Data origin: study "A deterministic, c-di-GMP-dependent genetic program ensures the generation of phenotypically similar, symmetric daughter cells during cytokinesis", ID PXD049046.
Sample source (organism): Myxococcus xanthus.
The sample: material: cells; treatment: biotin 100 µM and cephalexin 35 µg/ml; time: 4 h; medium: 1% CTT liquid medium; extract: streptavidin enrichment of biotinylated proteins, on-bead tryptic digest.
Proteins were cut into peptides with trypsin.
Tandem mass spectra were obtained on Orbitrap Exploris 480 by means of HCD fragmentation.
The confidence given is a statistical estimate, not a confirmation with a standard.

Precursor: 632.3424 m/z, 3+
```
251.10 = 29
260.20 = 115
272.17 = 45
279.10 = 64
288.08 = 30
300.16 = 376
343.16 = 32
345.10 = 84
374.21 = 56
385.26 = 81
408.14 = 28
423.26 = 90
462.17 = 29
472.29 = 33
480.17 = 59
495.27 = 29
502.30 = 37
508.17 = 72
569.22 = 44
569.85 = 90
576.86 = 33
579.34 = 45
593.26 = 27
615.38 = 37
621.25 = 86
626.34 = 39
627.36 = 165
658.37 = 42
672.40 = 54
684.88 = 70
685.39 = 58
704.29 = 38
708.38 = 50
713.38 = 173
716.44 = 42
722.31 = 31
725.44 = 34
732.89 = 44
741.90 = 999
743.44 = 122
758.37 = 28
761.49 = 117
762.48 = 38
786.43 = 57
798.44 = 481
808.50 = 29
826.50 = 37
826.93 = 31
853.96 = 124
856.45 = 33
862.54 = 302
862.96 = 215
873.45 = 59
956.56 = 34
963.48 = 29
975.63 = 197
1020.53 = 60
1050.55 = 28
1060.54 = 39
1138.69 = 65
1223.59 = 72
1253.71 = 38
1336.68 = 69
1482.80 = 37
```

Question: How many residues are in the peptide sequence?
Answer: Residue count: 17.

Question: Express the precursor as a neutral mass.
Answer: Neutral mass = 3 × (m/z − 1.00728) = 1894.005 Da.

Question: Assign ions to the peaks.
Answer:
260.20 y2 +IK
423.26 y3 +Y
761.49 y6 +KPI
862.54 y7 +T
975.63 y8 +L
1138.69 y9 +Y
569.85 y9(2+)
1253.71 y10 +D
627.36 y10(2+)
684.88 y11(2+) +D
713.38 y12(2+) +G
1482.80 y13 +G
741.90 y13(2+)
798.44 y14(2+) +L
862.96 y15(2+) +E
300.16 b3 +GLE
732.89 y13-H2O(2+)
853.96 y15-H2O(2+)
626.34 precursor-H2O(3+)
251.10 int DY-CO
279.10 int DY
288.08 int GDD
343.16 int LGGD
345.10 int GGDD
374.21 int PIY
502.30 int KPIY

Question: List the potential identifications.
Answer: GLELGGDDYLTKPIYIK (confidence 99%)

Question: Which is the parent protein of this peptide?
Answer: Response regulator (BHS09_09765, A0AAE6KRG1), residues 95 to 111; it is shared, with other genes numbering 1.

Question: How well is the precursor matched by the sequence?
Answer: That is an error of -1.8 ppm, since the calculated m/z is 632.3435.

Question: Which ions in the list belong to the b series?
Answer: b3.